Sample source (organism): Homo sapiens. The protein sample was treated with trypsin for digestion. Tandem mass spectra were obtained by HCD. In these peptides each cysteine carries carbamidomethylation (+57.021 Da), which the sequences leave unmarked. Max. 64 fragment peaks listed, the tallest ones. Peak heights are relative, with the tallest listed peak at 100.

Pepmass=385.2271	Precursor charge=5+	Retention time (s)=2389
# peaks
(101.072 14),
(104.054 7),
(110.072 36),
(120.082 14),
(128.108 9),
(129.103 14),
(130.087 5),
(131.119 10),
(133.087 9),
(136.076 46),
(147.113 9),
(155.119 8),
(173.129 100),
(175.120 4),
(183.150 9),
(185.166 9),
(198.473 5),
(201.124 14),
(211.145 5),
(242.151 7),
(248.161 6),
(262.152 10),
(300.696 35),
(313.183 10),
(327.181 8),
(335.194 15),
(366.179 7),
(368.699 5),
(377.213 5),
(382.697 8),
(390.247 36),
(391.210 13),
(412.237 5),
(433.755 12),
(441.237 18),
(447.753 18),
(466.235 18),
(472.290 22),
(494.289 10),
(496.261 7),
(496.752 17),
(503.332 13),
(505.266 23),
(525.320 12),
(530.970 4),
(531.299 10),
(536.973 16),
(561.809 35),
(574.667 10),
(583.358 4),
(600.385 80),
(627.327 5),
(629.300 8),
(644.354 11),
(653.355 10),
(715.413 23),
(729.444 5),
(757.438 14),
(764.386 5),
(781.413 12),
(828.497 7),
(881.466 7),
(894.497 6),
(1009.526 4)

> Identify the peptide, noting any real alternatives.
* TVLQYRPVHIDPISRK: 99%

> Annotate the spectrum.
147.113 -> y1, 390.247 -> y3, 503.332 -> y4, 600.385 -> y5, 300.696 -> y5 2+, 715.413 -> y6, 828.497 -> y7, 494.289 -> y12 3+, 536.973 -> y13 3+, 574.667 -> y14 3+, 201.124 -> b2, 129.103 -> y1-H2O, 130.087 -> y1-NH3, 583.358 -> y5-NH3, 653.355 -> b11-NH3 2+, 173.129 -> a2, 183.150 -> int. PI-CO, 211.145 -> int. PI, 242.151 -> int. LQ, 366.179 -> int. HID, 101.072 -> imm Q, 110.072 -> imm H, 136.076 -> imm Y